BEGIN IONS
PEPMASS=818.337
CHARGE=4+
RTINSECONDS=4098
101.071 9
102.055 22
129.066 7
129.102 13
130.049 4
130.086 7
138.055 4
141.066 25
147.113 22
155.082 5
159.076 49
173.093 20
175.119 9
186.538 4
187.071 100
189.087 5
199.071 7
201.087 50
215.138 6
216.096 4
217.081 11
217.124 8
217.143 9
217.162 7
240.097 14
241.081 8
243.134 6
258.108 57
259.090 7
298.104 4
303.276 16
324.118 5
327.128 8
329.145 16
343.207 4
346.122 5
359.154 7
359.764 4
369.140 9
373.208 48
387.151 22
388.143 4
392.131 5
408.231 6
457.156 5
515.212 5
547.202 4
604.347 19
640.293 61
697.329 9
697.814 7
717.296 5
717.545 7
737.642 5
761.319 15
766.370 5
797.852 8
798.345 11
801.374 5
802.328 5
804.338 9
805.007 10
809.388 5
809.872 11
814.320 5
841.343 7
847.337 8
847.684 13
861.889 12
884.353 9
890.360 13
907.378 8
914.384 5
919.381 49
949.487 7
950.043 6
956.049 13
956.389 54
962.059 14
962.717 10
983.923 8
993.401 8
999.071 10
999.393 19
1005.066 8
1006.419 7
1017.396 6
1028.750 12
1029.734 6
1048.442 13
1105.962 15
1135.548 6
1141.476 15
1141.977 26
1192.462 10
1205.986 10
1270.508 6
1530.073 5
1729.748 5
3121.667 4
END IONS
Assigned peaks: y(1) +K 147.113; y(3) +PE 373.208; y(10)++ 640.293; y(11)++ +D 697.814; y(13)++ +AE 797.852; y(14)++ +K 861.889; y(16)++ +ED 983.923; y(17)++ +E 1048.442; y(18)++ +D 1105.962; y(18)+++ 737.642; y(19)++ +A 1141.476; y(19)+++ 761.319; y(20)++ +E 1205.986; y(20)+++ 804.338; y(21)++ +E 1270.508; y(21)+++ 847.337; y(22)+++ +E 890.360; y(23)+++ +S 919.381; y(24)+++ +Q 962.059; y(25)+++ +E 1005.066; y(26)+++ +A 1028.750; b(2) +GE 187.071; b(3) +A 258.108; b(4) +E 387.151; b(5) +Q 515.212; b(26)+++ 999.071; y(1)-H2O 129.102; y(1)-NH3 130.086; b(3)-H2O 240.097; b(4)-H2O 369.140; a(2) 159.076; a(4) 359.154; internal EA-CO 173.093; internal SE-CO 189.087; internal SE-H2O 199.071; internal EA 201.087; internal QS 216.096; internal SE 217.081; internal EE-H2O 241.081; internal EE 259.090; internal AEQ 329.145; internal SEE 346.122; imm(Q) 101.071; imm(E) 102.055; y(19)++ iso1 1141.977
Candidates:
1. GEAEQSEEEADEEDKAEDAREEEYEPEK | almost certain, 99%
Chemical formula: C131H196N34O64
Calculated monoisotopic mass: 3269.3128 Da
Intensity explained: 64%
Bond coverage: 18 of 27
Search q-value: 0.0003
From protein: Microtubule-associated protein 1B (MAP1B, P46821)
Location: 1011-1038
Residues whose order the peaks leave open: G1-E2, E13-D14, A16-E17, A19-E25

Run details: The sample derives from Homo sapiens. Recorded for this sample: material: brain tissue; clinical group: control. Digestion: trypsin. Fragmentation by HCD; spectra measured on Q Exactive HF.